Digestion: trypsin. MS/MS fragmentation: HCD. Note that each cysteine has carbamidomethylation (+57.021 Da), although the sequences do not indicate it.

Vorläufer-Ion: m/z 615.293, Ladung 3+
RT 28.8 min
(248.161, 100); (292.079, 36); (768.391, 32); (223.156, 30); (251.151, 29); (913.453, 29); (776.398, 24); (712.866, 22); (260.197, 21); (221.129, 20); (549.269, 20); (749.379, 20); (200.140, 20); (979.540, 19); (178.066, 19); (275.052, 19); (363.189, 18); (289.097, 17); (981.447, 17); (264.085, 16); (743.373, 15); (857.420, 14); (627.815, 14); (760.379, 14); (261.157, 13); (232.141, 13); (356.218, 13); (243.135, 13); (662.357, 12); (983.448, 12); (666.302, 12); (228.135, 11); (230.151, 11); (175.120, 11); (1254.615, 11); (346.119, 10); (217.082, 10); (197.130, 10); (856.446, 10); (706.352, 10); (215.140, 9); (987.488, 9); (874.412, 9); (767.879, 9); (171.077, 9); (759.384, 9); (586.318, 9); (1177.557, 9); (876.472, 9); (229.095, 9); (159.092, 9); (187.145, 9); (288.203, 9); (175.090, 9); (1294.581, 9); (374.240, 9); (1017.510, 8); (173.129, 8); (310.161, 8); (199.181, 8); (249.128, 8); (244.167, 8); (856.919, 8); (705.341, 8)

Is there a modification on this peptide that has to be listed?
No modifications to list.

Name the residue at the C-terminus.
Lysine (K).

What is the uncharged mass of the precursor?
That works out to 1842.857 Da: (m/z − 1.00728) × 3.

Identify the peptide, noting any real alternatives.
MCQGINNLHNIWDTK (prob. 99%)

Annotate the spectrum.
159.09 = immonium W | 230.15 = y2-H2O | 248.16 = y2 | 264.09 = a2 | 292.08 = b2 | 346.12 = int(CQG) | 363.19 = y3 | 549.27 = y4 | 627.82 = y10++ | 662.36 = y5 | 712.87 = y12++ | 768.39 = y13-NH3++ | 776.40 = y6 | 856.92 = y14++ | 857.42 = y14++ M+1 | 913.45 = y7 | 1254.62 = y10

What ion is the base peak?
At m/z 248.161: y2, corresponding to the last 2 residues (TK), charge 1+.